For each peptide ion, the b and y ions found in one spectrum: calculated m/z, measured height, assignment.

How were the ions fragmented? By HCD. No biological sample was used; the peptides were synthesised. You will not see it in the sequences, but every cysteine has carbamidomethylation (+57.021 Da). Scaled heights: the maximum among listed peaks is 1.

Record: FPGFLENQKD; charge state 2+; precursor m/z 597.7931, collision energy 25
134.04  0.009 y1
245.13  0.095 b2
262.14  0.076 y2
302.15  0.072 b3
373.69  0.005 y6(2+)
390.20  0.018 y3
447.22  0.008 y7(2+)
449.22  0.070 b4
475.73  0.012 y8(2+)
504.24  0.061 y4
524.26  1.000 y9(2+)
531.27  0.046 b9(2+)
562.30  0.069 b5
633.28  0.093 y5
691.34  0.062 b6
746.37  0.137 y6
805.39  0.039 b7
893.44  0.044 y7
933.45  0.130 b8
950.46  0.281 y8
1047.51  0.070 y9
1061.54  0.006 b9

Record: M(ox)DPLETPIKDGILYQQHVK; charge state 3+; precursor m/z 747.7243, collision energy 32
147.11  0.468 y1
246.18  0.134 y2
263.07  0.762 b2
360.12  0.143 b3
383.24  0.164 y3
458.26  0.109 y7(2+)
511.30  0.134 y4
639.36  0.195 y5
664.87  0.127 y11(2+)
769.94  0.362 y13(2+)
802.42  0.542 y6
820.46  0.296 y14(2+)
884.98  0.248 y15(2+)
915.50  0.456 y7
941.53  0.248 y16(2+)
990.05  1.000 y17(2+)
1085.61  0.174 y9
1200.64  0.225 y10
1326.66  0.095 b12
1328.73  0.112 y11
1538.87  0.156 y13

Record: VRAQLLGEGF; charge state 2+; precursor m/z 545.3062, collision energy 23
166.09  0.386 y1
223.11  0.899 y2
256.18  0.044 b2
284.68  0.009 b5(2+)
327.21  0.017 b3
341.22  0.030 b6(2+)
352.15  0.071 y3
369.73  0.033 b7(2+)
409.17  0.300 y4
434.26  0.130 b8(2+)
455.27  0.123 b4
462.77  0.140 b9(2+)
522.26  0.134 y5
568.36  0.282 b5
635.34  0.074 y6
681.44  0.934 b6
738.46  0.253 b7
763.40  0.006 y7
834.44  0.036 y8
867.50  1.000 b8
924.53  0.461 b9
990.54  0.006 y9

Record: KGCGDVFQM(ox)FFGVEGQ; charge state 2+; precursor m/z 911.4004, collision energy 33
147.08  1.000 y1
186.12  0.032 b2
204.10  0.774 y2
333.14  0.382 y3
346.15  0.051 b3
403.18  0.030 b4
432.21  0.063 y4
446.70  0.129 b8(2+)
489.23  0.110 y5
518.20  0.180 b5
520.22  0.503 b9(2+)
593.75  0.100 b10(2+)
617.27  0.318 b6
636.30  0.114 y6
667.29  0.035 b11(2+)
695.80  0.076 b12(2+)
764.34  0.243 b7
783.37  0.043 y7
892.40  0.235 b8
930.40  0.018 y8
1039.43  0.198 b9
1058.46  0.020 y9
1186.50  0.164 b10
1333.57  0.058 b11
1390.59  0.049 b12
1489.66  0.025 b13

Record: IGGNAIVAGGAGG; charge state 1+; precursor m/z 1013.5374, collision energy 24
204.10  0.005 y3
261.12  0.007 y4
318.14  0.051 y5
342.18  0.033 b4
389.18  0.098 y6
413.21  0.426 b5
488.25  0.679 y7
526.30  0.535 b6
601.33  0.203 y8
625.37  0.869 b7
672.37  0.074 y9
696.40  0.705 b8
753.43  0.302 b9
786.41  0.018 y10
810.45  0.323 b10
843.43  0.077 y11
881.48  1.000 b11
900.45  0.037 y12
938.51  0.292 b12

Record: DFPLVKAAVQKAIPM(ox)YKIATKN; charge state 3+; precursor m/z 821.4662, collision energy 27
133.06  0.486 y1
261.16  0.258 y2
263.10  0.330 b2
360.16  0.245 b3
433.24  0.138 y4
473.24  0.260 b4
541.29  0.580 y9(2+)
572.31  0.410 b5
634.87  0.444 b12(2+)
691.41  0.532 b13(2+)
842.48  0.141 b8
882.00  0.274 y16(2+)
946.05  0.429 y17(2+)
1081.57  1.000 y9
1100.65  0.146 y20(2+)
1101.62  0.300 b20(2+)

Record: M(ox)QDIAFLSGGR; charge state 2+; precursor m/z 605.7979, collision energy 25
175.12  0.019 y1
232.14  0.025 y2
276.10  0.480 b2
289.16  0.161 y3
318.68  0.002 y6(2+)
376.19  0.445 y4
391.13  0.493 b3
410.74  0.006 y8(2+)
489.28  0.373 y5
504.21  0.348 b4
532.28  0.009 y10(2+)
575.25  0.172 b5
636.35  0.592 y6
707.38  1.000 y7
722.32  0.073 b6
820.47  0.300 y8
835.40  0.043 b7
922.43  0.014 b8
935.49  0.528 y9
1036.48  0.001 b10
1063.55  0.055 y10

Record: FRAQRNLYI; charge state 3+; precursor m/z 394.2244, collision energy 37
132.10  0.273 y1
295.17  0.030 y2
304.18  0.075 b2
330.19  0.469 b5(2+)
387.21  1.000 b6(2+)
443.75  0.111 b7(2+)
503.27  0.077 b4
659.37  0.034 b5

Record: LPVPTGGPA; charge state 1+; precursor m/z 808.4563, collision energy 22
187.11  0.013 y2
211.14  0.010 b2
301.15  0.010 y4
310.21  0.008 b3
407.27  0.014 b4
499.25  1.000 y6
508.31  0.044 b5
565.33  0.063 b6
598.32  0.077 y7
622.36  0.173 b7
695.37  0.054 y8
719.41  0.023 b8

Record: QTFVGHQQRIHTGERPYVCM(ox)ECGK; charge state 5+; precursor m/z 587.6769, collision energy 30
147.11  0.283 y1
204.13  0.456 y2
230.11  0.229 b2
364.16  0.637 y3
400.64  0.083 y6(2+)
463.73  0.128 b8(2+)
493.21  0.197 y4
533.27  0.101 b5
670.31  0.156 y16(3+)
713.00  0.398 y17(3+)
751.32  0.267 y12(2+)
755.68  1.000 y18(3+)
800.27  0.161 y6
801.37  0.131 y19(3+)
801.84  0.275 y13(2+)
814.72  0.110 b20(3+)
820.38  0.554 y20(3+)
853.40  0.215 y21(3+)
926.45  0.189 b8

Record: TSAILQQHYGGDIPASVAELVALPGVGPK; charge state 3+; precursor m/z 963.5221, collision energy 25
147.11  0.015 y1
244.17  0.031 y2
260.12  0.031 b3
301.19  0.170 y3
373.21  0.039 b4
400.26  0.018 y4
457.28  0.022 y5
486.29  0.026 b5
554.33  1.000 y6
614.35  0.013 b6
636.30  0.095 b12(2+)
667.41  0.633 y7
692.85  0.075 b13(2+)
738.45  0.865 y8
741.37  0.042 b14(2+)
752.94  0.172 y16(2+)
776.89  0.090 b15(2+)
820.41  0.125 b16(2+)
837.52  0.699 y9
869.94  0.108 b17(2+)
879.47  0.016 b8
905.46  0.200 b18(2+)
950.60  0.225 y10
969.98  0.448 b19(2+)
1026.52  0.268 b20(2+)
1042.53  0.030 b9
1076.06  0.152 b21(2+)
1079.65  0.227 y11
1099.55  0.018 b10
1111.58  0.115 b22(2+)
1150.68  0.272 y12
1168.12  0.029 b23(2+)
1249.75  0.026 y13
1258.68  0.017 y25(2+)
1271.60  0.081 b12
1336.78  0.040 y14
1384.69  0.490 b13
1504.87  0.038 y16
1552.78  0.040 b15
1639.81  0.015 b16
1738.88  0.019 b17

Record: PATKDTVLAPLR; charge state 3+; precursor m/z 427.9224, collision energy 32
169.10  0.136 b2
175.12  0.206 y1
193.13  0.217 y3(2+)
228.65  0.025 y4(2+)
257.14  0.025 b5(2+)
270.14  0.056 b3
285.19  0.008 y5(2+)
288.20  0.065 y2
307.66  0.067 b6(2+)
357.20  0.043 b7(2+)
385.25  0.845 y7(2+)
385.26  0.845 y3
398.24  0.053 b4
413.74  0.015 b8(2+)
449.26  0.015 b9(2+)
456.29  0.870 y4
506.81  0.027 y9(2+)
513.27  0.090 b5
557.33  0.028 y10(2+)
569.38  1.000 y5
592.85  0.061 y11(2+)
614.31  0.095 b6
668.45  0.071 y6
713.38  0.139 b7
769.49  0.046 y7
826.47  0.021 b8
884.52  0.070 y8

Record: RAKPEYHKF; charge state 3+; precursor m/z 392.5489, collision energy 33
166.09  0.631 y1
227.15  0.098 b4(2+)
228.15  0.426 b2
291.67  0.020 b5(2+)
294.18  0.317 y2
297.66  0.016 y4(2+)
356.24  0.939 b3
373.20  0.065 b6(2+)
410.70  0.090 y6(2+)
431.24  0.166 y3
441.73  1.000 b7(2+)
505.78  0.283 b8(2+)
582.34  0.501 b5
594.30  0.091 y4
723.35  0.056 y5
745.40  0.261 b6
820.40  0.070 y6
882.46  0.123 b7

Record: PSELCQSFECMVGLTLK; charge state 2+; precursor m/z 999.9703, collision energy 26
147.11  0.138 y1
260.20  0.165 y2
314.13  0.563 b3
361.24  0.614 y3
427.22  0.604 b4
474.33  0.172 y4
531.35  0.968 y5
587.25  0.188 b5
630.42  0.149 y6
715.31  0.517 b6
761.46  0.171 y7
786.86  0.101 y13(2+)
802.34  0.156 b7
843.41  0.124 y14(2+)
907.93  0.139 y15(2+)
921.49  0.518 y8
1050.53  0.543 y9
1197.60  0.769 y10
1284.63  1.000 y11
1412.69  0.648 y12
1468.59  0.412 b12
1572.72  0.780 y13
1638.70  0.335 b14
1685.81  0.304 y14